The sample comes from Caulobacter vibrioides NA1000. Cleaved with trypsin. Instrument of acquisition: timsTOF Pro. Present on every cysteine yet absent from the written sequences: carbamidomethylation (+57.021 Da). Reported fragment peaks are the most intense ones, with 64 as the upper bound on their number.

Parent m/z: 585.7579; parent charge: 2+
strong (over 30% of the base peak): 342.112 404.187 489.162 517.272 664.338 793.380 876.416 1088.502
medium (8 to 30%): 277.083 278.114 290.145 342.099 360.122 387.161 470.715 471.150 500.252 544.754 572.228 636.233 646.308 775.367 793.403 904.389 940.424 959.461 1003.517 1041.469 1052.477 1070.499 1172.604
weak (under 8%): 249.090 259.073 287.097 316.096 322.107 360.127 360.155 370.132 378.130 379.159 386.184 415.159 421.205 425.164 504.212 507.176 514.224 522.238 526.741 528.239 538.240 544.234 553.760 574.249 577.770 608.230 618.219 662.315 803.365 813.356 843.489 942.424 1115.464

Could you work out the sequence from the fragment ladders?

For precursor m/z 585.7579 and charge 2+: neutral mass 1169.501 Da.

y series, reading in from the C-terminus, initial value water plus a proton (19.018):
y2 290.145: +271.127 = a mass that would fit D + R
y3 404.187: +114.042 = N
y4 517.272: +113.085 = L/I
y5 664.338: +147.066 = F
y6 793.380: +129.042 = tentatively E
y7 940.424: +147.044 = M(+15.99)
y8 1041.469: +101.045 = T
Spacing between the final y ion and MH+: 129.04 = E

b ladder, read from the N-terminal end, beginning with a proton (1.007):
b 378.130: +377.123 = an open gap
b 507.176: +129.046 = tentatively E

These singly charged ions give only part of the sequence: ETM[+15.9949][129.046]FLN[271.127]. L = Leu or Ile.

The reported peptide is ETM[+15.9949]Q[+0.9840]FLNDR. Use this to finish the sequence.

Q[+0.9840] accounts for the 129.046 gap (calc. 129.043).
DR accounts for the 271.127 gap (calc. 271.128).
Total: 1169.502 Da calculated, 1169.501 Da from the precursor.

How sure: 0.99
Matched peaks: 517.272: y4; 664.338: y5; 793.380: y6; 404.187: y3; 876.416: y7-CH4SO; 489.162: b4-H2O; 940.424: y7; 360.122: b3-H2O; 636.233: b5-H2O; 775.367: y6-H2O; 470.715: y7^2+; 277.083: M[+15.9949]Q[+0.9840] internal; 290.145: y2; 500.252: y4-NH3; 387.161: y3-NH3; 1041.469: y8; 553.760: p-CH4SO^2+; 507.176: b4; 249.090: TM[+15.9949] internal; 378.130: b3; 386.184: y3-H2O